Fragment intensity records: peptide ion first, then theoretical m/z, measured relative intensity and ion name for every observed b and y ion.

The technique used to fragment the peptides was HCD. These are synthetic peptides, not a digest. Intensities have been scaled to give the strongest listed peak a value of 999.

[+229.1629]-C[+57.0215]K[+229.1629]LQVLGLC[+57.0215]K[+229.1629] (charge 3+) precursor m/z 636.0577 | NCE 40
268.657 20 y2(2+)
325.199 10 y3(2+)
374.233 120 b2(2+)
376.276 400 y1
390.201 100 b1
430.775 200 b3(2+)
494.804 999 b4(2+)
536.306 310 y2
544.339 350 b5(2+)
600.881 140 b6(2+)
629.391 210 b7(2+)
649.390 110 y3
685.933 50 b8(2+)
706.412 500 y4
747.459 50 b2
758.986 40 y9(2+)
765.949 20 b9(2+)
819.496 310 y5
860.543 70 b3
918.564 130 y6
988.601 150 b4
1046.623 70 y7
1087.670 80 b5
1159.707 50 y8
1200.754 30 b6
1257.775 40 b7
1370.859 20 b8

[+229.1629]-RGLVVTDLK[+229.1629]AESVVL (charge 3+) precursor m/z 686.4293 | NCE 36
132.102 161 y1
231.170 338 y2
278.692 32 b3(2+)
328.226 64 b4(2+)
377.760 129 b5(2+)
386.271 64 b1
428.284 97 b6(2+)
485.798 644 b7(2+)
542.340 97 b8(2+)
655.445 81 b4
720.969 290 b9(2+)
754.514 48 b5
756.487 177 b10(2+)
807.998 16 y13(2+)
821.009 500 b11(2+)
864.525 999 b12(2+)
914.059 370 b13(2+)
963.593 64 b14(2+)
970.588 193 b7
1087.692 16 y8

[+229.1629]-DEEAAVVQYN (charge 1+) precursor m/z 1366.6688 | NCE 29
296.124 20 y2
345.197 70 b1
424.183 10 y3
474.240 80 b2
603.282 190 b3
674.319 280 b4
745.357 739 b5
844.425 999 b6
943.493 679 b7
1071.552 450 b8
1234.615 170 b9

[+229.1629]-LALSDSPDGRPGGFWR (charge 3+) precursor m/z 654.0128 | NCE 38
175.119 230 y1
343.254 210 b1
360.185 100 y6(2+)
361.198 20 y2
414.291 220 b2
466.746 999 y8(2+)
524.260 30 y9(2+)
527.375 160 b3
565.288 20 y4
572.786 30 y10(2+)
614.407 80 b4
616.302 679 y11(2+)
621.338 70 b10(2+)
622.310 60 y5
717.331 30 y13(2+)
719.362 470 y6
726.886 30 b13(2+)
729.434 559 b5
773.873 50 y14(2+)
800.420 70 b14(2+)
809.392 80 y15(2+)
816.466 110 b6
893.460 40 b15(2+)
932.485 50 y8
1028.546 160 b8

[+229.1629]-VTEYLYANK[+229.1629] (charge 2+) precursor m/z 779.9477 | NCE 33
329.239 999 b1
376.276 509 y1
430.286 330 b2
490.319 529 y2
559.329 809 b3
561.356 669 y3
722.392 659 b4
724.419 699 y4
835.476 629 b5
837.503 360 y5
998.540 290 b6
1000.567 240 y6
1069.577 150 b7
1129.609 100 y7
1183.620 70 b8
1230.657 250 y8

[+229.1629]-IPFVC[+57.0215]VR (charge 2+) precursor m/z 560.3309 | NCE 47
175.119 659 y1
274.187 170 y2
343.254 999 b1
434.218 90 y3
440.307 90 b2
533.286 170 y4
587.375 490 b3
680.355 110 y5
686.444 100 b4
777.408 549 y6

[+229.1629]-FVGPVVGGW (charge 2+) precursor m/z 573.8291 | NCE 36
205.097 619 y1
262.119 300 y2
319.140 100 y3
377.239 340 b1
476.307 290 b2
533.328 679 b3
630.381 80 b4
729.450 999 b5
828.518 270 b6
885.540 210 b7
942.561 180 b8

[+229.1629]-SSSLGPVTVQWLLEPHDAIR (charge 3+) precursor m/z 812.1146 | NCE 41
175.119 170 y1
288.203 30 y2
306.167 50 y5(2+)
317.202 40 b1
354.693 50 y6(2+)
359.240 330 y3
404.234 60 b2
474.267 90 y4
491.266 240 b3
604.350 330 b4
611.326 50 y5
625.338 10 y10(2+)
661.372 999 b5
708.379 579 y6
758.425 50 b6
837.421 110 y7
857.493 250 b7
950.505 260 y8
958.541 220 b8
1057.609 90 b9
1063.589 190 y9
1185.668 110 b10
1249.669 110 y10
1377.727 50 y11
1476.796 20 y12

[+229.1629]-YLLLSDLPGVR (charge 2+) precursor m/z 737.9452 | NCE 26
175.119 100 y1
393.234 130 b1
428.262 90 y4
506.318 110 b2
541.346 999 y5
619.402 110 b3
656.373 20 y6
732.486 80 b4
743.405 60 y7
819.518 20 b5
856.489 70 y8
934.545 609 b6
969.573 60 y9
1047.629 90 b7
1082.657 60 y10
1300.771 30 b10

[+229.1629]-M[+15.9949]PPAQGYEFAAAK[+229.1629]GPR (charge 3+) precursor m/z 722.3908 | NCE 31
175.119 30 y1
329.193 20 y3
377.206 260 b1
379.248 10 y5(2+)
414.766 20 y6(2+)
474.258 10 b2
523.819 120 y8(2+)
588.340 20 y9(2+)
642.348 20 b4
698.383 70 y11(2+)
757.488 20 y5
762.412 30 y12(2+)
770.407 30 b5
797.931 40 y13(2+)
827.428 60 b6
828.525 40 y6
846.457 130 y14(2+)
894.983 999 y15(2+)
899.562 50 y7
918.990 20 b13(2+)
947.500 20 b14(2+)
990.492 10 b7
996.027 20 b15(2+)
1046.631 40 y8
1119.534 40 b8
1175.673 40 y9
1395.758 20 y11